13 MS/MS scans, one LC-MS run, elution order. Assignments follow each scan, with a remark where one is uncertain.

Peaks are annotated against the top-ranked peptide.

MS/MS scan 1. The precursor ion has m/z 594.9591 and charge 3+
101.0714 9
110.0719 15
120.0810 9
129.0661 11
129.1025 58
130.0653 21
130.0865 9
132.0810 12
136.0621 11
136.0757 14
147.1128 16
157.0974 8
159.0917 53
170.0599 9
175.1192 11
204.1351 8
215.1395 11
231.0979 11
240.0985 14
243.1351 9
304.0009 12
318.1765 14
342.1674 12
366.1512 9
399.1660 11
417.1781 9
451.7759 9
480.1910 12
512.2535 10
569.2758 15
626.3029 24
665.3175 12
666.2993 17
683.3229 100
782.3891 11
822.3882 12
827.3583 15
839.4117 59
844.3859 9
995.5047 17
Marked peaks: 147.1128 [y1], 204.1351 [y2], 318.1765 [y3], 512.2535 [y5], 569.2758 [y6], 626.3029 [y7], 683.3229 [y8], 342.1674 [y8++], 782.3891 [y9], 839.4117 [y10], 995.5047 [y12], 417.1781 [b3], 844.3859 [b7], 129.1025 [y1-H2O], 130.0865 [y1-NH3], 666.2993 [y8-NH3], 822.3882 [y10-NH3], 399.1660 [b3-H2O], 827.3583 [b7-NH3], 157.0974 [int(GV)], 215.1395 [int(EI-CO)], 231.0979 [int(TE)], 243.1351 [int(EI)], 366.1512 [int(GGHN)], 101.0714 [imm Q], 110.0719 [imm H], 159.0917 [imm W]
Top candidate: WTEIEQGVGVGGGGHNGK with an M+1 precursor
Assignment confidence: 99%
Modifications: none; Intensity explained: 78%; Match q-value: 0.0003

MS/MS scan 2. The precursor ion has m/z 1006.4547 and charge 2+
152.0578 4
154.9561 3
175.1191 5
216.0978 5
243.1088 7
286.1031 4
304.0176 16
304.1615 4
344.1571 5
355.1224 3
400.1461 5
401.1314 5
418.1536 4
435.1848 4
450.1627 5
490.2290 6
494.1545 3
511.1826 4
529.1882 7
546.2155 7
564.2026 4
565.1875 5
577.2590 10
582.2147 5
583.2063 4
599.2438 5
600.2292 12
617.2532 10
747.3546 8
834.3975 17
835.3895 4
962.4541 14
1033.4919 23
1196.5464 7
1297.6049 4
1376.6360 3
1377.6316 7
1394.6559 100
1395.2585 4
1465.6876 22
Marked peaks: 175.1191 [y1], 304.1615 [y2], 490.2290 [y4], 577.2590 [y5], 834.3975 [y8], 962.4541 [y9], 1033.4919 [y10], 1196.5464 [y11], 1297.6049 [y12], 1394.6559 [y13], 1465.6876 [y14], 418.1536 [b4], 546.2155 [b5], 617.2532 [b6], 1376.6360 [y13-H2O], 1377.6316 [y13-NH3], 286.1031 [b3-H2O], 400.1461 [b4-H2O], 401.1314 [b4-NH3], 529.1882 [b5-NH3], 599.2438 [b6-H2O], 600.2292 [b6-NH3], 216.0978 [int(TN)], 243.1088 [int(NQ)], 344.1571 [int(TNQ)]
Top candidate: N[Deamidated]STNQAPTYAQSGLSGEER with an M+1 precursor
Assignment confidence: 70%
Other contenders: NSTN[Deamidated]QAPTYAQSGLSGEER with an M+1 precursor - 15%
Organism: Helicobacter cinaedi

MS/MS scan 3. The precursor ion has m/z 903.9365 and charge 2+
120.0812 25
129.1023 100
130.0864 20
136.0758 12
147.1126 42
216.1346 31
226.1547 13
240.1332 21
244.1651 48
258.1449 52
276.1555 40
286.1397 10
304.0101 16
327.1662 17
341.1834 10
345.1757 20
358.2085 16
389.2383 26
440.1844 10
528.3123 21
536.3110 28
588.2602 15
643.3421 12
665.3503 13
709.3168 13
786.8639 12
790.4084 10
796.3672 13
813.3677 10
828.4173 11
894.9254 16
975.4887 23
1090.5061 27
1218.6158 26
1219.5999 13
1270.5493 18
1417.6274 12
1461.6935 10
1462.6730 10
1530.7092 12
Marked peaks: 147.1126 [y1], 276.1555 [y2], 389.2383 [y3], 536.3110 [y4], 665.3503 [y5], 828.4173 [y6], 975.4887 [y7], 1090.5061 [y8], 1218.6158 [y9], 1461.6935 [y11], 216.1346 [b2], 345.1757 [b3], 588.2602 [b5], 1270.5493 [b10], 1417.6274 [b11], 709.3168 [b11++], 1530.7092 [b12], 129.1023 [y1-H2O], 130.0864 [y1-NH3], 258.1449 [y2-H2O], 786.8639 [y12-H2O++], 327.1662 [b3-H2O], 813.3677 [b7-H2O], 894.9254 [parent-NH3++], 440.1844 [int(FYE)], 120.0812 [imm F], 136.0758 [imm Y]
Top candidate: SKENEKDFYEFLEK with an M+1 precursor
Assignment confidence: 99%
Modifications: none; Intensity explained: 75%; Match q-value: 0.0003; Organism: Helicobacter cinaedi

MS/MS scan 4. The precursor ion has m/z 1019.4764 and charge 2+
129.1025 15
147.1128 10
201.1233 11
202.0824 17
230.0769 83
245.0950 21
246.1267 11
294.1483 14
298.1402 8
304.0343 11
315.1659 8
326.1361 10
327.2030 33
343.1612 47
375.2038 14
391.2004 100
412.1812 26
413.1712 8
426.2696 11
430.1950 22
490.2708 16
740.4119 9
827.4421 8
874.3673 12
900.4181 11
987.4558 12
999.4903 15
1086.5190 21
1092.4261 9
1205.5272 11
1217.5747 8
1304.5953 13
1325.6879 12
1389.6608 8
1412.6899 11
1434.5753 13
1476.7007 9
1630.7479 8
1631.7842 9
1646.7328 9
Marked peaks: 147.1128 [y1], 294.1483 [y2], 391.2004 [y3], 490.2708 [y4], 740.4119 [y6], 1389.6608 [y12], 1476.7007 [y13], 230.0769 [b2], 343.1612 [b3], 430.1950 [b4], 1434.5753 [b13], 1646.7328 [b15], 129.1025 [y1-H2O], 327.2030 [y3-CH4SO], 426.2696 [y4-CH4SO], 1325.6879 [y12-CH4SO], 326.1361 [b3-NH3], 412.1812 [b4-H2O], 413.1712 [b4-NH3], 202.0824 [a2], 315.1659 [a3], 201.1233 [int(IS)], 245.0950 [int(PM[Oxidation])]
Top candidate: NDISMSGDYSNLHIVPM[Oxidation]K with an M+1 precursor
Assignment confidence: 99%
Modifications: oxidation on M17; Intensity explained: 73%; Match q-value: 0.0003; Organism: Helicobacter cinaedi

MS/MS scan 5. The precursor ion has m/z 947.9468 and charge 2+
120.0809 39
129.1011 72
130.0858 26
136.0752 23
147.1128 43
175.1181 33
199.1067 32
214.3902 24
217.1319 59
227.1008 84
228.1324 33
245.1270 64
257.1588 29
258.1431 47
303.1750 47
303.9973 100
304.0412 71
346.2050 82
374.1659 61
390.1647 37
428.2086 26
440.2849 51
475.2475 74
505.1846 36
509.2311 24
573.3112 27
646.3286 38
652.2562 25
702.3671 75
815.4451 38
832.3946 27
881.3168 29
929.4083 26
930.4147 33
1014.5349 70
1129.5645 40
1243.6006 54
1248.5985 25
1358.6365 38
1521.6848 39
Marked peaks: 147.1128 [y1], 346.2050 [y3], 475.2475 [y4], 702.3671 [y6], 815.4451 [y7], 1014.5349 [y9], 1129.5645 [y10], 1243.6006 [y11], 1358.6365 [y12], 1521.6848 [y13], 245.1270 [b2], 374.1659 [b3], 652.2562 [b5], 881.3168 [b7], 129.1011 [y1-H2O], 130.0858 [y1-NH3], 257.1588 [y2-H2O], 258.1431 [y2-NH3], 217.1319 [a2], 199.1067 [int(PE-CO)], 227.1008 [int(PE)], 228.1324 [int(IN)], 428.2086 [int(N[Deamidated]AQI)], 505.1846 [int(PEYD)], 120.0809 [imm F], 136.0752 [imm Y]
Top candidate: FPEYDNN[Deamidated]AQINIEAQK
Assignment confidence: 95%
Modifications: deamidation on N7; Intensity explained: 69%; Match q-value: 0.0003; Organism: Helicobacter cinaedi

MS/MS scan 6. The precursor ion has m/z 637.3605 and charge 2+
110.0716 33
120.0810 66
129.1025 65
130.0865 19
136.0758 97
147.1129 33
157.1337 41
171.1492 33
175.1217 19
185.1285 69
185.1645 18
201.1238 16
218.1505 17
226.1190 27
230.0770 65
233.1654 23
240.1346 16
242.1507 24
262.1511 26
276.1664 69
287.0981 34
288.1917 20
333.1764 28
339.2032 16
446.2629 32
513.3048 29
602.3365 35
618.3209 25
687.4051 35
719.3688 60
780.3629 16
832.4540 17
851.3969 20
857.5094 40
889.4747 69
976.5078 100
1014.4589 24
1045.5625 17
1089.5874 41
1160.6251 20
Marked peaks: 175.1217 [y1], 276.1664 [y2], 618.3209 [y5], 719.3688 [y6], 832.4540 [y7], 889.4747 [y8], 976.5078 [y9], 1089.5874 [y10], 1160.6251 [y11], 185.1285 [b2], 157.1337 [a2]
Top candidate: IALSGLTINDTR
Assignment confidence: 99%
Modifications: none; Intensity explained: 36%; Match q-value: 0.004

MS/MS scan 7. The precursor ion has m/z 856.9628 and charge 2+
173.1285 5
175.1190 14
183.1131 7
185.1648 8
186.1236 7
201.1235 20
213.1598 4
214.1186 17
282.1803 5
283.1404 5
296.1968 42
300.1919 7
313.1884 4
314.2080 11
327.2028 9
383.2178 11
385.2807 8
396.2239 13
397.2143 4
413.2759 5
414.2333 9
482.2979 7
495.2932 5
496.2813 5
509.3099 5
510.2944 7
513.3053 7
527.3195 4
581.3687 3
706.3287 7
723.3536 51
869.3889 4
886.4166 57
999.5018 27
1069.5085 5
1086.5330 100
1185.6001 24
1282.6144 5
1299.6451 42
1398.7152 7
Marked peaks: 175.1190 [y1], 383.2178 [y3], 723.3536 [y6], 886.4166 [y7], 999.5018 [y8], 1086.5330 [y9], 1185.6001 [y10], 1299.6451 [y11], 1398.7152 [y12], 201.1235 [b2], 314.2080 [b3], 413.2759 [b4], 527.3195 [b5], 706.3287 [y6-NH3], 869.3889 [y7-NH3], 1069.5085 [y9-NH3], 1282.6144 [y11-NH3], 183.1131 [b2-H2O], 296.1968 [b3-H2O], 509.3099 [b5-H2O], 510.2944 [b5-NH3], 173.1285 [a2], 385.2807 [a4], 185.1648 [int(LV-CO)], 186.1236 [int(VN-CO)], 213.1598 [int(LV)], 214.1186 [int(VN)], 282.1803 [int(SLV-H2O)], 300.1919 [int(SLV)], 313.1884 [int(VNV)], 327.2028 [int(LVN)], 414.2333 [int(SLVN)]
Top candidate: ISLVNVSIYPNEAHR with an M+1 precursor
Assignment confidence: 99%
Modifications: none; Intensity explained: 91%; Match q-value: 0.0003

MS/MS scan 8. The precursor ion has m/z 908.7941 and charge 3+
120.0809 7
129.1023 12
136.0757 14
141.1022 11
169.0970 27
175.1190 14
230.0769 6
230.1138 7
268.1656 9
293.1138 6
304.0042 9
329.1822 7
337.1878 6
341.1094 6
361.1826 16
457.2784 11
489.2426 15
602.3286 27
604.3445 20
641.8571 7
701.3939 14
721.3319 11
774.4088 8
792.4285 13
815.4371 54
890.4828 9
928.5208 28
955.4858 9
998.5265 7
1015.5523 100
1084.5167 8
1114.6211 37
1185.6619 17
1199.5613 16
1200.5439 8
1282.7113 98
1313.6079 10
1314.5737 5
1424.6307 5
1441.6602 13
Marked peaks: 175.1190 [y1], 361.1826 [y3], 489.2426 [y4], 602.3286 [y5], 701.3939 [y6], 815.4371 [y7], 928.5208 [y8], 1015.5523 [y9], 1114.6211 [y10], 1185.6619 [y11], 1282.7113 [y12], 641.8571 [y12++], 457.2784 [b4], 604.3445 [b5], 792.4285 [b7], 955.4858 [b8], 1199.5613 [b10], 1313.6079 [b11], 1441.6602 [b12], 721.3319 [b12++], 998.5265 [y9-NH3], 337.1878 [b6-H2O++], 774.4088 [b7-H2O], 1424.6307 [b12-NH3], 141.1022 [int(PA-CO)], 169.0970 [int(PA)], 230.0769 [int(DN)], 230.1138 [int(TQ)], 268.1656 [int(PAV)], 293.1138 [int(YE)], 329.1822 [int(TQV)], 120.0809 [imm F], 136.0757 [imm Y]
Top candidate: KTQVFSTYEDNQPAVSINVLQGER with an M+1 precursor
Assignment confidence: 99%
Modifications: none; Intensity explained: 92%; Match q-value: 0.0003; Organism: Helicobacter cinaedi

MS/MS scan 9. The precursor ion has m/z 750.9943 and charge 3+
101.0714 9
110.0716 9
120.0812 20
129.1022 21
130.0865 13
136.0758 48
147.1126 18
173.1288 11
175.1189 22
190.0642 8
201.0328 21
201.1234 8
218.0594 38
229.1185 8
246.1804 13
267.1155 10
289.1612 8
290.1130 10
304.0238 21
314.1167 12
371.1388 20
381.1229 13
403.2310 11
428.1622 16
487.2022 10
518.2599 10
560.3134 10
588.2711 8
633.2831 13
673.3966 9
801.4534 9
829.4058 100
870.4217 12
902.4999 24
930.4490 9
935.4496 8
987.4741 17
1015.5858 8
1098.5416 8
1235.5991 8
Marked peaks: 147.1126 [y1], 246.1804 [y2], 1098.5416 [y9], 1235.5991 [y10], 218.0594 [b2], 381.1229 [b3], 129.1022 [y1-H2O], 130.0865 [y1-NH3], 190.0642 [a2], 101.0714 [imm Q], 110.0716 [imm H], 120.0812 [imm F], 136.0758 [imm Y]
Top candidate: GC[Carbamidomethyl]YMTLEC[Carbamidomethyl]HYQDDFALVK with an M+1 precursor
Assignment confidence: 90%
Modifications: carbamidomethylation on C2 and carbamidomethylation on C8; Intensity explained: 35%; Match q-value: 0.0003; Organism: Helicobacter cinaedi

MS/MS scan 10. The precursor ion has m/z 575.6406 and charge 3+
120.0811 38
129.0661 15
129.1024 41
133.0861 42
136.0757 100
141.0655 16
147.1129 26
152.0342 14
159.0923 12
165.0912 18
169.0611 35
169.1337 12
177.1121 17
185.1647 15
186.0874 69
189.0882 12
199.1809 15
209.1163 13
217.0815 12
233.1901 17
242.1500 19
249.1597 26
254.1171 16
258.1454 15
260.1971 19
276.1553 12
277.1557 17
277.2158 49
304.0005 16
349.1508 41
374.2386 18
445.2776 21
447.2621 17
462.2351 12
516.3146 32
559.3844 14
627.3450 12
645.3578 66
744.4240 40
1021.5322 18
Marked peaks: 147.1129 [y1], 260.1971 [y2], 374.2386 [y3], 445.2776 [y4], 516.3146 [y5], 645.3578 [y6], 744.4240 [y7], 1021.5322 [y9], 186.0874 [b2], 349.1508 [b3], 462.2351 [b4], 129.1024 [y1-H2O], 627.3450 [y6-H2O], 169.0611 [b2-NH3], 242.1500 [int(LQ)], 249.1597 [int(YI-CO)], 277.1557 [int(YI)], 136.0757 [imm Y]
Top candidate: GQYILQNYVEAANLK with an M+1 precursor
Assignment confidence: 99%
Modifications: none; Intensity explained: 60%; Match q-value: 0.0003

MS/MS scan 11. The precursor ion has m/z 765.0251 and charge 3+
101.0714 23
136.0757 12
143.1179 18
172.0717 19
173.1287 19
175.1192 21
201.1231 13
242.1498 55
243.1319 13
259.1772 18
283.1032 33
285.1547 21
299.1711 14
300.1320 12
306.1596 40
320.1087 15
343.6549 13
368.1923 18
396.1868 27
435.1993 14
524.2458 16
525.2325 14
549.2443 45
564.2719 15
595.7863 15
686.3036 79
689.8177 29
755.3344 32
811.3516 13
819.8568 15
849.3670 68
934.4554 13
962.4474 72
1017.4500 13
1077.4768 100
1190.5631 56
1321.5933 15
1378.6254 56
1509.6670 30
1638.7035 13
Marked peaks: 175.1192 [y1], 306.1596 [y2], 435.1993 [y3], 549.2443 [y4], 686.3036 [y5], 343.6549 [y5++], 849.3670 [y6], 962.4474 [y7], 1077.4768 [y8], 1190.5631 [y9], 595.7863 [y9++], 1321.5933 [y10], 1378.6254 [y11], 689.8177 [y11++], 1509.6670 [y12], 755.3344 [y12++], 1638.7035 [y13], 819.8568 [y13++], 242.1498 [b3], 811.3516 [y13-NH3++], 1017.4500 [y17-NH3++], 524.2458 [b6-NH3], 101.0714 [a2], 172.0717 [int(GN)], 243.1319 [int(LE)], 285.1547 [int(GNL)], 299.1711 [int(GLQ)], 300.1320 [int(QGN)], 320.1087 [int(MGM)], 136.0757 [imm Y]
Top candidate: AGLQGNLEMGMIDLYHNEMR with an M+1 precursor
Assignment confidence: 98%
Modifications: none; Intensity explained: 83%; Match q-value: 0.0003; Organism: Helicobacter cinaedi

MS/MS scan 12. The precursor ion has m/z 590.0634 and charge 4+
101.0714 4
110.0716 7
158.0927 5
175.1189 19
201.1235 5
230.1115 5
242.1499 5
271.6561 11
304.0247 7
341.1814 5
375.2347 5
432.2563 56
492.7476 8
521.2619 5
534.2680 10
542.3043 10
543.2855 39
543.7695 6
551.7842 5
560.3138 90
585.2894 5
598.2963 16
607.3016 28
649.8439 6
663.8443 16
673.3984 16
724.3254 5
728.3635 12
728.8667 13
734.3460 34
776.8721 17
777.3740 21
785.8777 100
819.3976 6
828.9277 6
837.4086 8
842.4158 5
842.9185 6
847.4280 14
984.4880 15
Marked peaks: 175.1189 [y1], 375.2347 [y3], 432.2563 [y4], 560.3138 [y5], 673.3984 [y6], 734.3460 [b6], 847.4280 [b7], 984.4880 [b8], 492.7476 [b8++], 607.3016 [b10++], 663.8443 [b11++], 728.3635 [b12++], 785.8777 [b13++], 842.4158 [b14++], 158.0927 [y1-NH3], 542.3043 [y5-H2O], 543.2855 [y5-NH3], 271.6561 [y5-H2O++], 534.2680 [b9-H2O++], 598.2963 [b10-H2O++], 776.8721 [b13-H2O++], 201.1235 [int(SI)], 230.1115 [int(TQ)], 242.1499 [int(QL)], 101.0714 [imm Q], 110.0716 [imm H], 728.8667 [b12++ 13C], 777.3740 [b13-H2O++ 13C], 842.9185 [b14++ 13C]
Top candidate: VRDFTDLHTQLEDIIQGSIR with an M+1 precursor
Assignment confidence: 99%
Modifications: none; Intensity explained: 90%; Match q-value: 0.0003

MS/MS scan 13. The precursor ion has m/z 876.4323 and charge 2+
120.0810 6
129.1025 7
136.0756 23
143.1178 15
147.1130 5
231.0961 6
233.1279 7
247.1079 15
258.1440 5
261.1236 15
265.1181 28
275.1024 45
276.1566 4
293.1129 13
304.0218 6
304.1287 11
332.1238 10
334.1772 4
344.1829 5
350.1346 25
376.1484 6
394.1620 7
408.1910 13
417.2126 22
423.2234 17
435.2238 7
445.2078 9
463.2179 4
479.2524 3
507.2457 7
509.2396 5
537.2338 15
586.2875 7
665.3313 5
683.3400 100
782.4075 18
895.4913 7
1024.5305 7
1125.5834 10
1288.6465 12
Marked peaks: 147.1130 [y1], 276.1566 [y2], 423.2234 [y3], 586.2875 [y4], 683.3400 [y5], 782.4075 [y6], 895.4913 [y7], 1024.5305 [y8], 1125.5834 [y9], 1288.6465 [y10], 293.1129 [b2], 350.1346 [b3], 463.2179 [b4], 129.1025 [y1-H2O], 258.1440 [y2-H2O], 665.3313 [y5-H2O], 275.1024 [b2-H2O], 332.1238 [b3-H2O], 445.2078 [b4-H2O], 265.1181 [a2], 435.2238 [a4], 231.0961 [int(TE)], 233.1279 [int(PY-CO)], 261.1236 [int(PY)], 334.1772 [int(YGI)], 344.1829 [int(TEI)], 376.1484 [int(YTE-H2O)], 394.1620 [int(YTE)], 408.1910 [int(PYF)], 507.2457 [int(IYTE)], 537.2338 [int(PYFE)], 120.0810 [imm F], 136.0756 [imm Y]
Top candidate: EYGIYTEIVPYFEK with an M+1 precursor
Assignment confidence: 99%
Modifications: none; Intensity explained: 86%; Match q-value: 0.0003; Organism: Helicobacter cinaedi

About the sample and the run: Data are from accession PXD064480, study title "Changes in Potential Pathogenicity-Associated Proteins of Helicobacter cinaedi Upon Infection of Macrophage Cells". This one is from Helicobacter cinaedi CCUG 18818 = ATCC BAA-847. Recorded for this sample: strain: ATCC BAA-847. Proteins were digested with trypsin. Run on Q Exactive HF.